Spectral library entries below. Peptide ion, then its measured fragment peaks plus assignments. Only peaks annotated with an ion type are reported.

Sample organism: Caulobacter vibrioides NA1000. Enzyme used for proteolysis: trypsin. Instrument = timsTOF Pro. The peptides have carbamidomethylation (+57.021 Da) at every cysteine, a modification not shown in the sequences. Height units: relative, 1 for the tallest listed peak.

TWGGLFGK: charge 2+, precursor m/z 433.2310
204.1372, 0.064 "y_2"
270.1226, 0.043 "b_2-H2O"
351.2057, 0.101 "y_3"
382.7049, 0.071 "y_7++"
414.2147, 0.040 "internal WGGL"
578.3288, 1.000 "y_6"
764.4050, 0.054 "y_7"
Assignment confidence: 0.98

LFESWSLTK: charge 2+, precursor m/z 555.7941
233.1657, 0.057 "a_2"
248.1604, 0.056 "y_2"
261.1584, 0.103 "b_2"
274.1194, 0.035 "internal SW"
277.1191, 0.040 "internal FE"
361.2416, 0.106 "y_3"
364.1523, 0.046 "internal FES"
430.2604, 0.030 "y_4-H2O"
448.2770, 0.224 "y_4"
616.3456, 0.033 "y_5-H2O"
634.3593, 0.298 "y_5"
703.3760, 0.040 "y_6-H2O"
721.3890, 0.413 "y_6"
832.4177, 0.119 "y_7-H2O"
850.4288, 1.000 "y_7"
979.4830, 0.120 "y_8-H2O"
997.4986, 0.419 "y_8"
Assignment confidence: 0.99